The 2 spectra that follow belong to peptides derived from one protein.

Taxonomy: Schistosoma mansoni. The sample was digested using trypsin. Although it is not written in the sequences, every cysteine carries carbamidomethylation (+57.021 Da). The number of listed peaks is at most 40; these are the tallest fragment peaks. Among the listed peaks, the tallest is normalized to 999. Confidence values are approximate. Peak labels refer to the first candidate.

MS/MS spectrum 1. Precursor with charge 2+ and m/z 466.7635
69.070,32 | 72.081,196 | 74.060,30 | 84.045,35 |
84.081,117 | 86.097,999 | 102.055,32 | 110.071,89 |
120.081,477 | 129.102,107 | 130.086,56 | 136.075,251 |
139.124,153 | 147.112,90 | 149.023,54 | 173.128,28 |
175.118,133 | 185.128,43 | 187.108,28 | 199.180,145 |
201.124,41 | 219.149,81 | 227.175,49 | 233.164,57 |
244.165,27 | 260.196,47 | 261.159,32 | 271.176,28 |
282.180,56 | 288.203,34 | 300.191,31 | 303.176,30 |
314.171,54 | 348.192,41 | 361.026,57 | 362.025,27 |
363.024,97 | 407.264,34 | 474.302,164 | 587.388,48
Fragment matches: 86.097: imm(L/I); 136.075: imm(Y); 72.081: imm(V); 474.302: y4; 175.118: y1; 282.180: int(LSV-H2O); 587.388: y5; 201.124: int(LS); 348.192: int(AYL); 84.045: a1; 288.203: y2; 300.191: int(LSV); 271.176: y2-NH3; 187.108: int(SV); 173.128: int(LS-CO)
Potential peptides:
1. (pyro)-QAYLSVLR - 98%

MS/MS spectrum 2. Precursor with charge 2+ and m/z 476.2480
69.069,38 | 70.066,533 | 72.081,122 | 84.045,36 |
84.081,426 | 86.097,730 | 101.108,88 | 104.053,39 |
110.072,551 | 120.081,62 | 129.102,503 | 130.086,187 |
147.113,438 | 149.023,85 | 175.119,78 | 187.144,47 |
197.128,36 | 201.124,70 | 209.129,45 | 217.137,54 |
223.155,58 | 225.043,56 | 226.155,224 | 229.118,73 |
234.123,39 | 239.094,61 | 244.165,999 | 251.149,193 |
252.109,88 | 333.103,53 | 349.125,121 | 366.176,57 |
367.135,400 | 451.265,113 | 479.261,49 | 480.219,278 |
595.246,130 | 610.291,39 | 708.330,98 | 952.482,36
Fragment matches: 244.165: y2; 86.097: imm(L/I); 110.072: imm(H); 70.066: imm(P); 129.102: y1-H2O; 147.113: y1; 84.081: imm(K-NH3); 367.135: int(HND); 480.219: int(DLHN); 226.155: y2-H2O; 251.149: int(LH); 130.086: y1-NH3; 451.265: a4; 708.330: b6; 101.108: imm(K); 252.109: int(HN); 229.118: b2; 201.124: a2; 223.155: int(LH-CO); 366.176: int(DLH); 479.261: b4; 610.291: y5
Potential peptides:
1. IDLHNDPK - 99%

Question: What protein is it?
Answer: Annexin (A0A3Q0KHN3).

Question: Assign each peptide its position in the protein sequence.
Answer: IDLHNDPK (22-29), QAYLSVLR (138-145).

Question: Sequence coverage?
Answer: 16 of its 354 residues (5%).